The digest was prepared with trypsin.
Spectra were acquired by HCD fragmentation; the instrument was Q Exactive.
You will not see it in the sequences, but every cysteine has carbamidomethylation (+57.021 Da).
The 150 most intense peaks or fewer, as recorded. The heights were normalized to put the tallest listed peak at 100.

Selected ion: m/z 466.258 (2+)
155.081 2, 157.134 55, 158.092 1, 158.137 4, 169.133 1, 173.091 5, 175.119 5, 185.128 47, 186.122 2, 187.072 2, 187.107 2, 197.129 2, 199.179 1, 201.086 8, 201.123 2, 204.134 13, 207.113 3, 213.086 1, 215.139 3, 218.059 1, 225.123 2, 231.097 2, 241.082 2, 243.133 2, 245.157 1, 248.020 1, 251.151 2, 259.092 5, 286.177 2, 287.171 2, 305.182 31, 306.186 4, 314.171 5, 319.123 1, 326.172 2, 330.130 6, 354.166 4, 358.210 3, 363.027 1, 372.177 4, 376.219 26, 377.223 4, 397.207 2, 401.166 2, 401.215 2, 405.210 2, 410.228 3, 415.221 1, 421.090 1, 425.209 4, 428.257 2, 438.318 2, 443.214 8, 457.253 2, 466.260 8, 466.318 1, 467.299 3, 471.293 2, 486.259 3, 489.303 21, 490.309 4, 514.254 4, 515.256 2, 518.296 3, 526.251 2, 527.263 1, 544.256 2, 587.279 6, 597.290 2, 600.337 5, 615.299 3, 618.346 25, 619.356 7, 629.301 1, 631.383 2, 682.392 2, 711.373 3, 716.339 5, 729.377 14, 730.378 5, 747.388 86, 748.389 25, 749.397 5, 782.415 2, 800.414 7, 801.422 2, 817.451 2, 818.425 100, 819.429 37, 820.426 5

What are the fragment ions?
818.43 y8
747.39 y7
157.13 a2
185.13 b2
819.43 y8 M+1
305.18 y3
376.22 y4
618.35 y6
748.39 y7 M+1
489.30 y5
729.38 y7-H2O
204.13 y2
443.21 b4
201.09 internal AE
466.26 parent²⁺
800.41 y8-H2O
330.13 internal AEE
173.09 internal AT
820.43 y8 M+2
314.17 b3
730.38 y7-H2O M+1
600.34 y6-H2O
259.09 internal EE
749.40 y7 M+2
372.18 internal EEL
354.17 internal EEL-H2O
306.19 y3 M+1
158.14 a2 M+1
377.22 y4 M+1
490.31 y5 M+1
358.21 y4-H2O
215.14 internal EL-CO
801.42 y8-H2O M+1
186.12 y2-H2O
286.18 a3
241.08 internal EE-H2O
287.17 y3-H2O
471.29 y5-H2O
457.25 parent-H2O²⁺
187.11 y2-NH3
243.13 internal EL
155.08 internal AT-H2O
225.12 internal EL-H2O
231.10 internal EE-CO
415.22 a4
245.16 y5²⁺

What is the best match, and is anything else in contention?
IAEELATGK
Confidence: confident, 99%